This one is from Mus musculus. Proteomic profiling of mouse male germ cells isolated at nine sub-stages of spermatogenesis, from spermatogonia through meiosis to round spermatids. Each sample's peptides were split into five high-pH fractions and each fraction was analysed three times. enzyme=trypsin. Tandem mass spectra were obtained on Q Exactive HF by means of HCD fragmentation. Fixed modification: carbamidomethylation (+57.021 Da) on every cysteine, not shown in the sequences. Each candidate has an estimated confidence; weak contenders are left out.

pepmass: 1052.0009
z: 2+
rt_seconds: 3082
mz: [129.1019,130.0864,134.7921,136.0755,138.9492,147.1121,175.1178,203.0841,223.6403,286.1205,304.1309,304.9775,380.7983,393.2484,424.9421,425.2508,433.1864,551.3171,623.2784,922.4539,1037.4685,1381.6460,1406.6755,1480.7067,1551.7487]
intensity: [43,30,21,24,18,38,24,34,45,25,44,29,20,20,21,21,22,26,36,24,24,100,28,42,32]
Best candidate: AMTFTAVSEKDNQEGTFVK (firm)
Modifications: none
Precursor error: -5.6 ppm
Share of listed intensity explained: 68%
Cleavages seen: 10 of 18
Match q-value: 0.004
Cleavage: one end was not made by the enzyme
Order taken from the database: A1-M2, F4-T5, S8-K10, N12-E14, G15-T16, F17-V18
Annotation: 1381.65: y12, 304.13: b3, 129.10: y1-H2O, 1480.71: y13, 147.11: y1, 623.28: b6, 203.08: b2, 1551.75: y14, 130.09: y1-NH3, 551.32: y5, 286.12: b3-H2O, 1037.47: y9, 922.45: y8, 433.19: b4-H2O, 393.25: y3